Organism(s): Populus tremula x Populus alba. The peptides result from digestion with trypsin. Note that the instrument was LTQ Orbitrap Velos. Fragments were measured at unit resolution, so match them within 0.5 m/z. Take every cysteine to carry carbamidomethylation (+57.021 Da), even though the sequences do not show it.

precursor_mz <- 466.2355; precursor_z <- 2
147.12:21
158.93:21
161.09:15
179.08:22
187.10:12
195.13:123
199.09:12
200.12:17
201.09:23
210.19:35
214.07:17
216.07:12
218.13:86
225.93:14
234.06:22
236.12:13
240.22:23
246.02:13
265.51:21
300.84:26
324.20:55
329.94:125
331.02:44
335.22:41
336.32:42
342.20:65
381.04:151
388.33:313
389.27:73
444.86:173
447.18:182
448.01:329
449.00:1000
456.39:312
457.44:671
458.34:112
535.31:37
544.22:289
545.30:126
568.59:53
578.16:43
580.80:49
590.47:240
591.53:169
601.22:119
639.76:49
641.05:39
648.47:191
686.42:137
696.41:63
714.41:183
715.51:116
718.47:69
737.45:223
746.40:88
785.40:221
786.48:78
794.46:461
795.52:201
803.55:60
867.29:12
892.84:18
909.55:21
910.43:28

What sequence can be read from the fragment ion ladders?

Precursor (2+) at m/z 466.2355: neutral mass 930.456 Da.

From the C-terminus, the y series, with water plus one proton (19.018) as its origin:
y1 147.12: +128.10 = K/Q
y2 218.13: +71.01 = A
y4 388.33: +170.20 = a mass that would fit A + V, or G + L/I
y6 590.47: +202.14 = a mass that would fit A + M, or D + S, or T + T
y7 737.45: +146.98 = F
y8 794.46: +57.01 = G
Remainder from the last y ion to MH+: 137.00 = H

In the b series, reading runs from the N-terminus and begins at a proton (1.007):
b2 195.13: +194.12 = a mass that would fit G + H, or P + P
b3 342.20: +147.07 = F
b5 544.22: +202.02 = a mass that would fit A + M, or D + S, or T + T
b6 601.22: +57.00 = G
b7 714.41: +113.19 = L/I
b8 785.40: +70.99 = A
Last b ion to whole peptide (MH+, less water): 128.05 = K/Q

Reading, N- to C-terminus: HGF[gap 202.02]GLA(K/Q) (unresolved stretches are given as masses). L stands for leucine or isoleucine, which have the same mass.

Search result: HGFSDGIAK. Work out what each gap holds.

SD weighs 202.059, for the gap of 202.02.
Calculated mass 930.456 Da; observed 930.456 Da.

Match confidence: very strong, 99%
Peak identities: 457.44 [prec-18^2]; 794.46 [y8]; 388.33 [y4]; 544.22 [b5]; 590.47 [y6]; 737.45 [y7]; 785.40 [b8]; 795.52 [y8 13C]; 714.41 [b7]; 686.42 [a7]; 545.30 [b5 13C]; 195.13 [b2]; 601.22 [b6]; 218.13 [y2]; 786.48 [b8 13C]; 389.27 [y4 13C]; 342.20 [b3]; 696.41 [b7-18]; 324.20 [b3-18]; 201.09 [y2-17]; 147.12 [y1]